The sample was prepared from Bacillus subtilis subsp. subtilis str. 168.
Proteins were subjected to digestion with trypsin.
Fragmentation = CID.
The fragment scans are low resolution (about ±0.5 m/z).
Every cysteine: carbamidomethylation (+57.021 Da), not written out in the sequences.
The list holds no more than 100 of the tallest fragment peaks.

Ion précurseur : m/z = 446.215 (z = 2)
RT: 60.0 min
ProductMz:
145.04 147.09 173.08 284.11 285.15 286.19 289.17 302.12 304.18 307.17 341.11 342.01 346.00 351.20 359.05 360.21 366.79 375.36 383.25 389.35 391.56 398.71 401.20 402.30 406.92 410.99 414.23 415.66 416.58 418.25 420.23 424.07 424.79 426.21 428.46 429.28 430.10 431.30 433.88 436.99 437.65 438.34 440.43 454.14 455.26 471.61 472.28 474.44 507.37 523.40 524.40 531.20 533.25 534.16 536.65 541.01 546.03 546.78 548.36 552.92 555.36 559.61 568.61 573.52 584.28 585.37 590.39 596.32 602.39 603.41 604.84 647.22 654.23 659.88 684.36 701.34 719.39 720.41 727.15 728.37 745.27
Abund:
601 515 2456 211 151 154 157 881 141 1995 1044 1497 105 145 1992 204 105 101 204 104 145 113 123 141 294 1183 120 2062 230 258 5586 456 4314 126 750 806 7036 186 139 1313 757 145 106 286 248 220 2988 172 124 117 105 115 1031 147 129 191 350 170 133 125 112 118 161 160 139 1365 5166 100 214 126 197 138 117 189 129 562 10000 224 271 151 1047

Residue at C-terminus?
It is lysine (K).

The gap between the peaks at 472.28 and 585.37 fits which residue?
The separation is 113.09, consistent with leucine or isoleucine (L/I) at residue mass 113.08.

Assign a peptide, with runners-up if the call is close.
[Carbamyl]-EEGLLCK (prob. 85%)

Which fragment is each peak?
{"147.09": "y1", "307.17": "y2", "420.23": "y3", "533.25": "y4", "590.39": "y5", "719.39": "y6", "173.08": "b1", "302.12": "b2", "359.05": "b3", "472.28": "b4", "585.37": "b5", "745.27": "b6", "701.34": "y6-H2O", "284.11": "b2-H2O", "341.11": "b3-H2O", "454.14": "b4-H2O", "145.04": "a1", "436.99": "precursor-H2O(2+)", "534.16": "y4+i", "720.41": "y6+i"}